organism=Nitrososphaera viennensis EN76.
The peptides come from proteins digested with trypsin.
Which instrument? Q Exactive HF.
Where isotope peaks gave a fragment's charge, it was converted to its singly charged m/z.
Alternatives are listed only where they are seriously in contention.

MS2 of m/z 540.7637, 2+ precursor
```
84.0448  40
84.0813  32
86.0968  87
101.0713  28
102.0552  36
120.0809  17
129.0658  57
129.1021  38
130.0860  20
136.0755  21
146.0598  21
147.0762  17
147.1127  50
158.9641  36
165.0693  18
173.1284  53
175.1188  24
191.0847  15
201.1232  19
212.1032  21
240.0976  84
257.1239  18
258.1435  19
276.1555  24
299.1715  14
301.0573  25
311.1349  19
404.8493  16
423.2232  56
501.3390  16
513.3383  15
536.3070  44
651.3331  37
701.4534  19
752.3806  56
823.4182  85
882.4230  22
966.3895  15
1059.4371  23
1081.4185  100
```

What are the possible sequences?
EQATDIFEK (0.99)

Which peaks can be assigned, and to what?
84.0448  Imm-E-H2O
84.0813  Imm-K-NH3
86.0968  Imm-L/I
101.0713  Imm-Q
102.0552  a1
120.0809  Imm-F
129.1021  y1-H2O
130.0860  y1-NH3
147.1127  y1
240.0976  b2-H2O
258.1435  y2-H2O
276.1555  y2
311.1349  b3-H2O
423.2232  y3
536.3070  y4
651.3331  y5
752.3806  y6
823.4182  y7